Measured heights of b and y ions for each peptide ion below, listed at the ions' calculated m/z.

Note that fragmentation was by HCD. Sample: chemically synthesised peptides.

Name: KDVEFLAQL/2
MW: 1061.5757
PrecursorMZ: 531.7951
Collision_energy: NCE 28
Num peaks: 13
132.102 42 y1+
244.129 7 b2+
260.160 26 y2+
331.198 8 y3+
343.198 7 b3+
366.700 14 b6++
402.219 15 b7++
444.282 2 y4+
472.240 10 b4+
619.309 52 b5+
732.393 100 b6+
803.430 99 b7+
931.488 50 b8+

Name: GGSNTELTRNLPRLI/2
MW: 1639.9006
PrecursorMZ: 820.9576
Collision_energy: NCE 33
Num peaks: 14
202.082 10 b3+
245.186 10 y2+
417.173 17 b5+
491.811 10 y8++
498.340 60 y4+
548.353 50 y9++
611.424 20 y5+
663.399 13 y11++
698.868 100 b13++
725.467 27 y6+
755.410 30 b14++
916.448 13 b9+
1030.491 17 b10+
1143.575 57 b11+

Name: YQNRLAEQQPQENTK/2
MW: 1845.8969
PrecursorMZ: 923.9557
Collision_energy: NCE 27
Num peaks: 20
248.160 14 y2+
362.203 23 y3+
491.246 15 y4+
562.273 6 b4+
619.305 3 y5+
675.357 6 b5+
716.357 82 y6+
746.394 17 b6+
778.395 5 y13++
800.379 6 b13++
842.424 5 y14++
844.416 11 y7+
850.903 26 b14++
875.437 32 b7+
972.474 17 y8+
1003.496 29 b8+
1101.517 12 y9+
1131.554 100 b9+
1356.666 14 b11+
1485.708 12 b12+

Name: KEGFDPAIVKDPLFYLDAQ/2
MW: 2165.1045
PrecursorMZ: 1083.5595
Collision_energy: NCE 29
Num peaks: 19
147.076 39 y1+
218.114 3 y2+
577.262 100 b5+
609.288 9 y5+
705.885 6 b13++
745.352 12 b7+
779.419 9 b14++
858.436 30 b8+
860.951 18 b15++
917.493 24 b16++
957.504 21 b9+
966.493 12 y8+
975.006 48 b17++
1010.525 39 b18++
1085.599 12 b10+
1200.626 21 b11+
1209.615 6 y10+
1308.683 6 y11+
1589.857 6 y14+

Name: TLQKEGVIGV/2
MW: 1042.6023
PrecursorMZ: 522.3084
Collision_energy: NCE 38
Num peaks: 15
118.086 50 y1+
175.108 100 y2+
215.139 36 b2+
288.192 16 y3+
343.198 15 b3+
351.213 2 y7++
415.243 4 y8++
471.293 3 b4+
573.324 1 y6+
600.335 11 b5+
657.357 29 b6+
701.419 18 y7+
756.425 29 b7+
829.478 13 y8+
869.509 2 b8+